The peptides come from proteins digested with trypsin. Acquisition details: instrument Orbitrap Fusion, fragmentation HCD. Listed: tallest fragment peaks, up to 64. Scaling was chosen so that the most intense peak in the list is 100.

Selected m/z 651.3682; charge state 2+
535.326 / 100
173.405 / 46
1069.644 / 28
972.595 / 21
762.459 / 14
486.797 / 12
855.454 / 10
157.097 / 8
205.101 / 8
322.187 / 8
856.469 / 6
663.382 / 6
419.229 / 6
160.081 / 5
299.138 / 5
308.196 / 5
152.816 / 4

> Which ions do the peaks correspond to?
205.10 a2
308.20 PPL internal
322.19 y2
486.80 y8++
535.33 y9++
663.38 y5
762.46 y6
972.60 y8
1069.64 y9

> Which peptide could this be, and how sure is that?
1. TMPPLVVLEFR (99%)